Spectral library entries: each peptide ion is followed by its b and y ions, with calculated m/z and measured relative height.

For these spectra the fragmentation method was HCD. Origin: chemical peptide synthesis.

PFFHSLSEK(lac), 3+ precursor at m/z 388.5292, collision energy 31
110.071 916 y1++
219.134 6 y1
245.128 221 b2
265.132 387 b4++
308.648 183 b5++
348.177 208 y2
365.190 83 b6++
386.695 999 y6++
392.197 77 b3
408.706 70 b7++
435.209 616 y3
460.230 200 y7++
529.256 56 b4
533.764 422 y8++
548.293 347 y4
616.288 55 b5
635.325 418 y5
772.384 324 y6
816.404 15 b7
919.452 65 y7

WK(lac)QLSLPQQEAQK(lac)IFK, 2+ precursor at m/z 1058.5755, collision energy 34
147.113 135 y1
294.181 151 y2
387.203 457 b2
515.261 324 b3
607.381 190 y4
735.440 105 y5
806.477 142 y6
1288.690 999 y10
1401.774 207 y11
1488.806 146 y12
1729.948 152 y14

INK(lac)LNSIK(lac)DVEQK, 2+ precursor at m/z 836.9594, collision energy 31
147.113 93 y1
228.134 138 b2
275.171 96 y2
404.214 134 y3
428.250 999 b3
503.282 177 y4
528.308 12 b8++
541.334 75 b4
618.309 240 y5
623.338 7 y10++
635.356 6 b10++
655.377 10 b5
723.396 38 y11++
742.409 24 b6
780.417 16 y12++
818.425 398 y6
855.493 20 b7
931.509 155 y7
1018.542 165 y8
1055.609 7 b8
1132.584 553 y9
1170.636 6 b9
1245.668 308 y10
1445.785 108 y11
1559.828 17 y12

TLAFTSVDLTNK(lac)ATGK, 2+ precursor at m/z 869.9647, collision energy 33
147.113 471 y1
204.134 139 y2
215.139 999 b2
286.176 822 b3
305.182 252 y3
376.219 216 y4
433.245 144 b4
576.335 190 y5
690.378 208 y6
791.426 224 y7
819.441 254 y15++
1019.537 206 y9
1118.605 159 y10

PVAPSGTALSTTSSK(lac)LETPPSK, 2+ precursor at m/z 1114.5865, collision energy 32
147.113 64 y1
197.128 102 b2
268.166 138 b3
331.198 31 y3
428.250 999 y4
509.272 85 b6
529.298 175 y5
610.320 88 b7
658.341 129 y6
681.357 107 b8
771.425 79 y7
774.412 41 y14++
794.441 166 b9
881.473 89 b10
981.007 566 y19++
1016.526 358 y20++
1058.573 14 y9
1083.568 28 b12
1145.605 130 y10
1246.652 96 y11
1347.700 36 y12
1434.732 222 y13
1570.832 18 b16
1618.853 52 y15
1776.923 8 y17
1800.923 53 b18
1961.007 69 y19

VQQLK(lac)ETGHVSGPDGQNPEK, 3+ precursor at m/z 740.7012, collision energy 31
147.113 173 y1
228.134 999 b2
244.129 60 y4++
356.193 470 b3
373.208 334 y3
442.709 88 y8++
547.285 34 b9++
632.799 31 y12++
640.336 145 b11++
672.331 252 y6
776.355 85 y15++
787.358 39 y7
867.426 113 b16++
876.413 629 y16++
884.411 22 y8
924.448 35 b17++
932.955 153 y17++
941.432 118 y9
996.985 271 y18++
1028.464 600 y10
1061.014 68 y19++
1127.533 88 y11
1192.632 22 b10
1264.592 81 y12
1321.613 55 y13
1422.661 25 y14